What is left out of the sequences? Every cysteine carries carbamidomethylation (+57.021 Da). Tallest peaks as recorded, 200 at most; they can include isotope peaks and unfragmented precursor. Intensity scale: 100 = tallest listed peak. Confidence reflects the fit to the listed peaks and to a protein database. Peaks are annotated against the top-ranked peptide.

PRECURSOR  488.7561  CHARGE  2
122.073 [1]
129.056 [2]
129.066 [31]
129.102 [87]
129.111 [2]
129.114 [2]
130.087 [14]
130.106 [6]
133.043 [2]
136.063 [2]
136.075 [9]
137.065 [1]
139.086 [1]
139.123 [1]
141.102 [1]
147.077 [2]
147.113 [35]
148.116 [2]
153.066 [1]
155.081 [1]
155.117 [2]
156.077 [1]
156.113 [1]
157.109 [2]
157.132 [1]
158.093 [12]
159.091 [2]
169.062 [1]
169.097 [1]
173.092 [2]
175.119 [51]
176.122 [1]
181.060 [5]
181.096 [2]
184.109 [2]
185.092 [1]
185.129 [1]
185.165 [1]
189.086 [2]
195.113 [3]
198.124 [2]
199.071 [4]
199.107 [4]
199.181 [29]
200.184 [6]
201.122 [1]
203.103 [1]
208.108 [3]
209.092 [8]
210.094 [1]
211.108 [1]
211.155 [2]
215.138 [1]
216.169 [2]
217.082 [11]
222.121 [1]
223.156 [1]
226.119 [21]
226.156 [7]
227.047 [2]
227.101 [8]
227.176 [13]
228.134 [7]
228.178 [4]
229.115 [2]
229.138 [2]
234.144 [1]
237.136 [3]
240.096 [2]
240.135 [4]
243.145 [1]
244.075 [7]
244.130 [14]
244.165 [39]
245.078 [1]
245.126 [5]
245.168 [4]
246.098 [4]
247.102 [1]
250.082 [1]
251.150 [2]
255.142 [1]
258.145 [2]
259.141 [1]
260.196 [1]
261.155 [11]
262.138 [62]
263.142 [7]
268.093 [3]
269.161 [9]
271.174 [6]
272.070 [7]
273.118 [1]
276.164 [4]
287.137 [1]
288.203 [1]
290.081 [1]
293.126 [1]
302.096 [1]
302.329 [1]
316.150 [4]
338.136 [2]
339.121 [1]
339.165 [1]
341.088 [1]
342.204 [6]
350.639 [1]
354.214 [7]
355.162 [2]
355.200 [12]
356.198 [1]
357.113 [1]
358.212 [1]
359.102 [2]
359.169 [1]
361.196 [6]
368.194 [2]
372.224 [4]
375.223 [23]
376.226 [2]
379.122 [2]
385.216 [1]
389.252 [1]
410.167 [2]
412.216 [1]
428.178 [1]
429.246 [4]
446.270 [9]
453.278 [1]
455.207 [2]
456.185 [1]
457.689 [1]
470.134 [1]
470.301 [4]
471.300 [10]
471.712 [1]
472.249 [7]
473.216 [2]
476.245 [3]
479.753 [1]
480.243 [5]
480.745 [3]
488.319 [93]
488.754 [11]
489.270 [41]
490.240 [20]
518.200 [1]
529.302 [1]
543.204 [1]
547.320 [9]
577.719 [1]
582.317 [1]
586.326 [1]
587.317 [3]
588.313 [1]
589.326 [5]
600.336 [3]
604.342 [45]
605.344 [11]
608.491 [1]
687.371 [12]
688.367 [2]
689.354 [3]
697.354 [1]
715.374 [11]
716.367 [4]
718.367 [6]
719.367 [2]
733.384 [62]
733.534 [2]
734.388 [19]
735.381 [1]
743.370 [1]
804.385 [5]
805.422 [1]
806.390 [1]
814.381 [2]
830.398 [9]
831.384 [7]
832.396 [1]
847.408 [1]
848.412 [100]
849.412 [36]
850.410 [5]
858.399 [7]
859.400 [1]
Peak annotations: 129.114 imm R; 157.109 y1-H2O; 158.093 y1-NH3; 175.119 y1; 176.122 y1+i; 226.119 b2-H2O; 227.101 b2-NH3; 244.130 b2; 271.174 y2-NH3; 288.203 y2; 302.096 int DEG; 355.162 b3-H2O; 372.224 y3-NH3; 389.252 y3; 429.246 y4-NH3; 446.270 y4; 479.753 prec-H2O(2+); 480.243 prec-NH3(2+); 480.745 prec-NH3(2+)+i; 488.754 prec(2+); 547.320 y5; 586.326 y6-H2O; 587.317 y6-NH3; 604.342 y6; 605.344 y6+i; 715.374 y7-H2O; 733.384 y7; 734.388 y7+i; 830.398 y8-H2O; 831.384 y8-NH3; 848.412 y8; 849.412 y8+i; 850.410 y8+2i
Potential peptides: {"KDEGTGTLR": 0.99}
Chemical formula: C39H69N13O16
Monoisotopic mass: 975.4985 Da
Bond coverage: 8 of 8
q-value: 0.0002
Source protein: Talin-1 (Tln1, P26039)
Location: 138-146
Organism: Mus musculus
Precursor neutral mass: 975.498 Da
Stretches of unproven order: none

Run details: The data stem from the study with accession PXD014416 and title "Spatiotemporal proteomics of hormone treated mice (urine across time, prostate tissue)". The sample was taken from Mus musculus. Recorded for this sample: material: prostate; treatment: untreated; time: 8 weeks. Digestion enzyme: trypsin. For these measurements the instrument was Q Exactive and fragmentation was done by HCD.